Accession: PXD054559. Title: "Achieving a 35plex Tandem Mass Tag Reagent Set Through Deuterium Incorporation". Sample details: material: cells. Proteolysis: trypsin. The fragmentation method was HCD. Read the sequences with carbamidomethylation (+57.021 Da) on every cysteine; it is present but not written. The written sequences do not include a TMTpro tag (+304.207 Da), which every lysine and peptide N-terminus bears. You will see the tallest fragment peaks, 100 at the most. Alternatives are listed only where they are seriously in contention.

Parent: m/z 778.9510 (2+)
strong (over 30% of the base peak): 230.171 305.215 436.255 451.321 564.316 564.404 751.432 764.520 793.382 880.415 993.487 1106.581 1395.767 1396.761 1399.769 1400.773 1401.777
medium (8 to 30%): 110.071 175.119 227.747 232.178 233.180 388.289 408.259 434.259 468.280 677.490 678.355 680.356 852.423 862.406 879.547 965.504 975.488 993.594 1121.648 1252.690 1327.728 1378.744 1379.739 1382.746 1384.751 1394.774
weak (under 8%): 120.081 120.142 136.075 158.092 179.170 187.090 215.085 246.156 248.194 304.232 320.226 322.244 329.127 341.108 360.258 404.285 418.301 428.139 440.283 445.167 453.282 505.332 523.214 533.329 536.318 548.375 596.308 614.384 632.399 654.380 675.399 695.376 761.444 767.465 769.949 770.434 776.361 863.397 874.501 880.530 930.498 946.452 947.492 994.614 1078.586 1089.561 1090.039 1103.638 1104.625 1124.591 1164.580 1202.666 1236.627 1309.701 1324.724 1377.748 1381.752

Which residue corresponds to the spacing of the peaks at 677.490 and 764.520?
The peaks are 87.030 apart, matching serine (S) with residue mass 87.032.

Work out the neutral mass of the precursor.
The neutral mass is 1555.887 Da, from (m/z − 1.00728) × 2.

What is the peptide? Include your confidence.
MQNDSILK - 0.99

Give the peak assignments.
451.32 (y1), 793.38 (b4), 880.42 (b5), 564.40 (y2), 436.26 (b1), 305.22 (cleaved tag), 764.52 (y4), 1106.58 (b7), 564.32 (b2), 408.26 (a1), 678.36 (b3), 1121.65 (y7), 677.49 (y3), 879.55 (y5), 975.49 (b6-18), 862.41 (b5-18), 993.59 (y6), 852.42 (a5), 770.43 (prec-17(2+)), 1104.63 (y7-17), 1089.56 (b7-17), 769.95 (prec-18(2+)), 1078.59 (a7), 536.32 (a2), 776.36 (b4-17), 1103.64 (y7-18), 445.17 (internal-QNDS)

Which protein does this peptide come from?
Torsin-1A-interacting protein 1 (TOR1AIP1, Q5JTV8), residues 301 to 308.

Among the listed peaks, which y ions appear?
y1, y2, y3, y4, y5, y6 and y7.